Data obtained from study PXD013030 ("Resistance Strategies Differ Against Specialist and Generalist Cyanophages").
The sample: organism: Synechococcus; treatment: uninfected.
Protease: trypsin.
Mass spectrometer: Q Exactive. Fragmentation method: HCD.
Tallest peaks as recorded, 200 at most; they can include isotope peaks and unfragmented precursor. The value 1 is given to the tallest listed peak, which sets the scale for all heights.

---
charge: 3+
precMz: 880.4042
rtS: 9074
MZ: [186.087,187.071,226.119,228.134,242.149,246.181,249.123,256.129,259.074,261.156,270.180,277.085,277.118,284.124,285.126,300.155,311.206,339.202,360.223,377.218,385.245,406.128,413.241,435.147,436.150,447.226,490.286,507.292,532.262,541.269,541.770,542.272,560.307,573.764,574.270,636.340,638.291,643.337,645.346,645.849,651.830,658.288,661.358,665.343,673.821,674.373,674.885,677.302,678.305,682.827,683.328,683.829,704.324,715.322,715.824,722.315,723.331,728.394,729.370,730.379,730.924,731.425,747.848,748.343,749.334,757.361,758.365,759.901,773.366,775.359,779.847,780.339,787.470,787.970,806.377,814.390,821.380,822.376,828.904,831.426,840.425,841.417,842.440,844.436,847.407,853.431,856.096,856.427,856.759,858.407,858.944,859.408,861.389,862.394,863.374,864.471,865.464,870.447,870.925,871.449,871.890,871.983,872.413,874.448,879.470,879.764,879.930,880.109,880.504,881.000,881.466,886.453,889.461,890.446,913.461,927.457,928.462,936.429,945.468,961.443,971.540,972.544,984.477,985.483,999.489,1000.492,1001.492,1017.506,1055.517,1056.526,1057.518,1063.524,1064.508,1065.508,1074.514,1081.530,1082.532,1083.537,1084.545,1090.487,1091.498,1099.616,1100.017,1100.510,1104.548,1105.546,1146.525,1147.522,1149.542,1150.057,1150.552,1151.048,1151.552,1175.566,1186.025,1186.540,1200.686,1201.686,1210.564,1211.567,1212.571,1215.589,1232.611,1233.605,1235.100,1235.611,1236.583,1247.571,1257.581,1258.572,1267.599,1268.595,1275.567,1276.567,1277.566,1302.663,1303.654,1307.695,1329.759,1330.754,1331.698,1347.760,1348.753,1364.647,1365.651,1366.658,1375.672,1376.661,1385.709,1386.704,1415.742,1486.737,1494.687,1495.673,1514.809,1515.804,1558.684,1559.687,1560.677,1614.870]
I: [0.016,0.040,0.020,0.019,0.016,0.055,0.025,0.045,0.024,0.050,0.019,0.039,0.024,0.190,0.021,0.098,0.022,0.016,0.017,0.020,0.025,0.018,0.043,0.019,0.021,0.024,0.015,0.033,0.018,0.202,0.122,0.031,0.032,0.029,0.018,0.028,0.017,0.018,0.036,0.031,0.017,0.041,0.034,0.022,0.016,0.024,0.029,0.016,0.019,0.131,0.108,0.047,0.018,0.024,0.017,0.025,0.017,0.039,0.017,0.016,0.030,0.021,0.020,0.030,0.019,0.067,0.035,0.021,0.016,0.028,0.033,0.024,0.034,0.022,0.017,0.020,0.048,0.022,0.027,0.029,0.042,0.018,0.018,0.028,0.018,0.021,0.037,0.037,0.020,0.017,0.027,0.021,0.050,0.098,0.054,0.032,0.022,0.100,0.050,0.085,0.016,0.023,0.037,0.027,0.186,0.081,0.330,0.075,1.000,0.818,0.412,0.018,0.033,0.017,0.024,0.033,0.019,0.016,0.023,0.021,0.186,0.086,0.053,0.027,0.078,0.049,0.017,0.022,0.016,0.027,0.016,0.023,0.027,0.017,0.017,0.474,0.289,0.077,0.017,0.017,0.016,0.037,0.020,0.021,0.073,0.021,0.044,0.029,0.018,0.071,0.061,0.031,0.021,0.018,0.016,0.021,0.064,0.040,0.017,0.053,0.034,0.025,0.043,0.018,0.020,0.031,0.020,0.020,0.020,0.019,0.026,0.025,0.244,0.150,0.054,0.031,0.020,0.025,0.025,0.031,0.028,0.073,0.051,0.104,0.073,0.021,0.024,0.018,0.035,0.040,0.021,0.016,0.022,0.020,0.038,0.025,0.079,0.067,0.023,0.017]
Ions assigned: y10 1081.530; b10-64 1082.532; b11 1275.567; y10^2 541.269; int(EPG) 284.124; b11 13C 1276.567; y13^2 682.827; y10^2 13C 541.770; y13^2 13C 683.328; y13 1364.647; b8 870.447; b8 13C 871.449; b14 1558.684; b9 999.489; b10-64 13C 1083.537; b13-64 1365.651; b7 757.361; b14 13C 1559.687; b11 13C2 1277.566; y9 984.477; b11-64 1211.567; y2 261.156; b9 13C 1000.492; y13^2 13C2 683.829; b10 1146.525; y7 840.425; b6 658.288; int(GE) 187.071; int(EM(+15.99)) 277.085; b7 13C 758.365; b11-64 13C 1212.571; b14^2 779.847; y4 507.292; y8 927.457; y10^2 13C2 542.272; b10 13C 1147.522; b10^2 573.764; y5 636.340; y9 13C 985.483; y10-17 1064.508; y12 1267.599; int(FE-28) 249.123; y12 13C 1268.595; int(EM(+15.99)-18) 259.074; b13^2 715.322; int(FE) 277.118; y10-18 1063.524; b14-64 1494.687; b13-64 13C 1366.658; int(EPG) 13C 285.126; a11 1247.571; b12-17^2 678.305; y8 13C 928.462; int(EM(+15.99)E) 406.128; y10-18^2 532.262; b10^2 13C 574.270; b13^2 13C 715.824; a7 729.370; b11^2 638.291; y10-17 13C 1065.508; b10-64 13C2 1084.545; b9 13C2 1001.492; y11 1210.564; y3 360.223; a7 13C 730.379; y13-18^2 673.821; b2 186.087
Best match: GQYGH(+15.99)VVIEM(+15.99)EPGEPGSGFEFVNK [0.65]
Measured neutral mass: 2638.191 Da